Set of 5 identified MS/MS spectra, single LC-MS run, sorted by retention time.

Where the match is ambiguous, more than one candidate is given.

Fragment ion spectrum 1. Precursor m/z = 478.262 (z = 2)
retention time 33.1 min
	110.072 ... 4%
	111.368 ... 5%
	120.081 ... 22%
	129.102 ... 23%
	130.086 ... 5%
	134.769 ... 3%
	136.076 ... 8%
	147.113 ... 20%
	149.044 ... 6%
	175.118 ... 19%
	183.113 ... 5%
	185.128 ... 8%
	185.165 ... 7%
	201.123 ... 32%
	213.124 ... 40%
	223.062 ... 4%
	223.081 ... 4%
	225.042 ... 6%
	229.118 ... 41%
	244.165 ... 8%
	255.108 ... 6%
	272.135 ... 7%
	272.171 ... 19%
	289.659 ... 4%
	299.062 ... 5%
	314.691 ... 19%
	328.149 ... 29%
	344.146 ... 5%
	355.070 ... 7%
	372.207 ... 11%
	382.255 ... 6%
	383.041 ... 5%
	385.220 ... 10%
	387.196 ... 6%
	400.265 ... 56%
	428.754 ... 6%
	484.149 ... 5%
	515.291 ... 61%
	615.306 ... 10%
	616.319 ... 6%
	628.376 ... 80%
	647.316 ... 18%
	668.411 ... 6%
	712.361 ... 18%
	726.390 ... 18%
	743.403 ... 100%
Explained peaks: 129.102 y1-H2O, 130.086 y1-NH3, 147.113 y1, 185.128 a2, 201.123 int(LD-CO), 213.124 b2, 229.118 int(LD), 244.165 y2, 272.135 int(DR), 314.691 y5++, 328.149 b3, 344.146 int(DLD), 372.207 y6++, 382.255 y3-H2O, 385.220 int(LDR), 400.265 y3, 515.291 y4, 628.376 y5, 712.361 b6, 743.403 y6
Peptide: [Acetyl]-GLDLDRPK [high, 99%]
Elemental formula: C41H70N12O14
Backbone bonds with an ion: 6 of 7

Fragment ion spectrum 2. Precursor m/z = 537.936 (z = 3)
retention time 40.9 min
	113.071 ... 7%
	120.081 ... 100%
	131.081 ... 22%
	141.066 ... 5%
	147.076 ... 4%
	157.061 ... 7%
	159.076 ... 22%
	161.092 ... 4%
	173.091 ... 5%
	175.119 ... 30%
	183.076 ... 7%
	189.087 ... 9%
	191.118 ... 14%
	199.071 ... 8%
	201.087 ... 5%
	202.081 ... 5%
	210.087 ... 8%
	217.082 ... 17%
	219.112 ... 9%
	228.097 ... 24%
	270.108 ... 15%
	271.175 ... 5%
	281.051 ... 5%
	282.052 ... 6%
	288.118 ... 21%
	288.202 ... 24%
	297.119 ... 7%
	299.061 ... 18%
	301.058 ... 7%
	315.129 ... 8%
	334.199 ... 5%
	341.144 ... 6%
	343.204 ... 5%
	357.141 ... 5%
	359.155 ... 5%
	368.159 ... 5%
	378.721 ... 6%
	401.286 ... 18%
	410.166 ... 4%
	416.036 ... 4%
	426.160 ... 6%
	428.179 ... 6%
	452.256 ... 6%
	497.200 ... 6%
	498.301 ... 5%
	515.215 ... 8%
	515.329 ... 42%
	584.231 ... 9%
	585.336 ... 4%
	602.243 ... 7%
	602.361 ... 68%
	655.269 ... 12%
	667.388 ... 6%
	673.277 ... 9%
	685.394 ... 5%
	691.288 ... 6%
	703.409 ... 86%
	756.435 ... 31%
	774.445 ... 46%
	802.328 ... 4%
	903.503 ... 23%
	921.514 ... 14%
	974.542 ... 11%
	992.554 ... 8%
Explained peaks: 120.081 imm. F, 131.081 a2, 141.066 b2-H2O, 159.076 b2, 161.092 int(TS-CO), 173.091 int(AT), 175.119 y1, 183.076 int(EA-H2O), 189.087 int(TS), 191.118 int(AF-CO), 199.071 int(SE-H2O), 201.087 int(EA), 202.081 int(SN), 217.082 int(SE), 219.112 int(AF), 228.097 b3-H2O, 270.108 int(ASE-H2O), 271.175 y2-NH3, 288.118 int(ASE), 288.202 y2, 315.129 b4-H2O, 343.204 y6-H2O++, 359.155 int(ASEA), 378.721 y7-H2O++, 401.286 y3, 452.256 y8-H2O++, 498.301 y4-NH3, 515.329 y4, 585.336 y5-NH3, 602.243 b7-H2O, 602.361 y5, 673.277 b8-H2O, 685.394 y6-H2O, 691.288 b8, 703.409 y6, 756.435 y7-H2O, 774.445 y7, 903.503 y8-H2O, 921.514 y8, 974.542 y9-H2O, 992.554 y9
Peptide: ASSSASEAFATSNILR [high, 99%]
Elemental formula: C67H110N20O26
Backbone bonds with an ion: 10 of 15

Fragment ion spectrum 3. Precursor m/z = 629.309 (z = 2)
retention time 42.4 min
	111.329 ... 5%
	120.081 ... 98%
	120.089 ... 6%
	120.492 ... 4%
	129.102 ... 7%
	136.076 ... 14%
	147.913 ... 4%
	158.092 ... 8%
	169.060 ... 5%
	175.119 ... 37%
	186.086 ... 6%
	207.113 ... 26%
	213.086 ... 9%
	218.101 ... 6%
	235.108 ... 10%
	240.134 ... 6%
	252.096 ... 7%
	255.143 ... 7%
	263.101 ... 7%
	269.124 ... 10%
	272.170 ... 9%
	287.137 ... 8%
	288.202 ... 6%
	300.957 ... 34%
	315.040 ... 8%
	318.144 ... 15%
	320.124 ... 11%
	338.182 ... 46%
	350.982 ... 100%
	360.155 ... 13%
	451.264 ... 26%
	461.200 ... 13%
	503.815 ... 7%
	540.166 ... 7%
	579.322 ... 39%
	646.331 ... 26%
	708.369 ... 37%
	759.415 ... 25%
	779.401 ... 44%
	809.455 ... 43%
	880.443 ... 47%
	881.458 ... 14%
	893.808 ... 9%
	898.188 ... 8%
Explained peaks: 120.081 imm. F, 136.076 imm. Y, 158.092 y1-NH3, 175.119 y1, 207.113 int(SF-CO), 213.086 b2-H2O, 235.108 int(SF), 338.182 y2, 360.155 b3-H2O, 451.264 y3, 461.200 b4-H2O, 579.322 y4, 708.369 y5, 779.401 y6, 880.443 y7
Peptide: [Acetyl]-TSFTAEQLYR [high, 99%]
Elemental formula: C56H84N14O19
Backbone bonds with an ion: 7 of 9

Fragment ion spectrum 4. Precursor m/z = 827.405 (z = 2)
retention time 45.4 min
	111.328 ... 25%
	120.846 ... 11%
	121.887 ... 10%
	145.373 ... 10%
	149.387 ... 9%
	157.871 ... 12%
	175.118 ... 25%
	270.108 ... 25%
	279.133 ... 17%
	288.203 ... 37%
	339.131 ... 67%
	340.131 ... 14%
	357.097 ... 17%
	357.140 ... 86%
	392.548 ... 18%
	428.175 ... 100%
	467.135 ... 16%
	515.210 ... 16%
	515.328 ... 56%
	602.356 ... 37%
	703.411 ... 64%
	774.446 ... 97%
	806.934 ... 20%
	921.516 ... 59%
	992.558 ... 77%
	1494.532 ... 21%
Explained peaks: 175.118 y1, 270.108 b3-H2O, 288.203 y2, 357.140 b4-H2O, 428.175 b5-H2O, 515.210 b6-H2O, 515.328 y4, 602.356 y5, 703.411 y6, 774.446 y7, 921.516 y8, 992.558 y9
Peptide: [Acetyl]-ASSSASEAFATSNILR [high, 99%]
Elemental formula: C69H112N20O27
Backbone bonds with an ion: 8 of 15

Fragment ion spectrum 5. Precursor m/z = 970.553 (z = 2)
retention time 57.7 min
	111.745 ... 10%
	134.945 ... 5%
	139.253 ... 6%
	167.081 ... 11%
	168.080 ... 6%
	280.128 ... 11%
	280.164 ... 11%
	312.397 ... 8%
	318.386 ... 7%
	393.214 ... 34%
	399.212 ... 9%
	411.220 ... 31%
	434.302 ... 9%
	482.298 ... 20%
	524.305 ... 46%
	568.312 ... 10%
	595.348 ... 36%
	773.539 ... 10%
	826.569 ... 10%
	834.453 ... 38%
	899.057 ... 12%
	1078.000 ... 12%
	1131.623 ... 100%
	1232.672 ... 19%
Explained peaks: 280.128 b3-H2O, 393.214 b4-H2O, 399.212 y3, 411.220 b4, 482.298 int(PSLLA), 524.305 b5, 595.348 b6, 834.453 y8, 1131.623 y11, 1232.672 y12
Peptide: [Acetyl]-APSLLALTPSLPGLPASHR [fairly high, 90%]
Elemental formula: C88H146N24O25
Backbone bonds with an ion: 7 of 18

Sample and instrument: Sample organism: Homo sapiens. The proteins were cleaved with trypsin. Fragment ions were generated by HCD.